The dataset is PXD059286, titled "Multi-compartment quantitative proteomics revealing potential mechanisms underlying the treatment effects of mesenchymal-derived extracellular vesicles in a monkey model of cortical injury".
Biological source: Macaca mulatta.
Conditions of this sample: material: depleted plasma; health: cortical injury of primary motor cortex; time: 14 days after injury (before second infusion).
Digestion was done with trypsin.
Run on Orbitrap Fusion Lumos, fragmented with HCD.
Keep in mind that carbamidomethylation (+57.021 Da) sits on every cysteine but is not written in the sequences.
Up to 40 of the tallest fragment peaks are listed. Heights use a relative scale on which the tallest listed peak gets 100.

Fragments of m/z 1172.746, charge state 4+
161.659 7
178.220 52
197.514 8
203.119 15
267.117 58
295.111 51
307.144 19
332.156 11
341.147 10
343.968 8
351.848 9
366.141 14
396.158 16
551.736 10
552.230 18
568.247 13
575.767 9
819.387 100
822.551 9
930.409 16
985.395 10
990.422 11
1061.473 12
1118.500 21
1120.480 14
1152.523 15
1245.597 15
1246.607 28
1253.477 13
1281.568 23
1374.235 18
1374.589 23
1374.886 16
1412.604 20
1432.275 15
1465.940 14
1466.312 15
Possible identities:
  M(+15.99)FTTAPDQVDKEDEDFQESNKMHSMNGFMYGNQPGLNMCK, fairly high
Calculated monoisotopic mass: 4686.9528 Da | Bond coverage: 10 of 39 | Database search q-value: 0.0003 | Neutral mass: 4686.955 Da
Peaks accounted for: a2 (267.117); b2 (295.111); y2 (307.144); int. PDQ (341.147); b3 (396.158); y4 (552.230); b5 (568.247); y7 (819.387); y8-NH3 (930.409); b9-NH3 (990.422); y9 (1061.473); y10 (1118.500); y11 (1281.568); y35³⁺ (1374.235); y12 (1412.604)